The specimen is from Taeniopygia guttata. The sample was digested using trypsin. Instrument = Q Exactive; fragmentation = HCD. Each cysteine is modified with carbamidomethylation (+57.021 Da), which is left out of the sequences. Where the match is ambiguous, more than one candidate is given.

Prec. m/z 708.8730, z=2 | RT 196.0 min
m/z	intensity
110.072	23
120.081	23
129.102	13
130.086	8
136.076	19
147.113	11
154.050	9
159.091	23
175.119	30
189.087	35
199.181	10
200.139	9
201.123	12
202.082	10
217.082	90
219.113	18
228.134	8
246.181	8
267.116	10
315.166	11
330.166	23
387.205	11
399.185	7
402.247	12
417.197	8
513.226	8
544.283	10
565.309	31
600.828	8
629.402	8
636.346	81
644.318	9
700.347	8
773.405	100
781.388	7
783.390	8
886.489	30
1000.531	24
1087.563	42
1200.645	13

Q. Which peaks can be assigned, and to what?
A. 175.119 (y1), 402.247 (y3), 565.309 (y4), 636.346 (y5), 773.405 (y6), 387.205 (y6^2), 886.489 (y7), 1000.531 (y8), 1087.563 (y9), 544.283 (y9^2), 1200.645 (y10), 600.828 (y10^2), 217.082 (b2), 330.166 (b3), 417.197 (b4), 644.318 (b6), 781.388 (b7), 399.185 (b4-18), 513.226 (b5-18), 189.087 (a2), 700.347 (prec-17^2), 200.139 (internal-NL-28), 201.123 (internal-LS), 202.082 (internal-SN), 228.134 (internal-NL), 315.166 (internal-LSN), 110.072 (imm(H)), 136.076 (imm(Y))

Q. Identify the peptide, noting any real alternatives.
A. SELSNLHAYNLR
Confidence: very likely
Alternative assignments: -

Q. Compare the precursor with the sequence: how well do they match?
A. Theoretical m/z = 708.8651, thus error = +11.1 ppm.

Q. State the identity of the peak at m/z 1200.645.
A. m/z: 1200.645 | Ion: y10 | Description: the last 10 residues (LSNLHAYNLR), charge 1+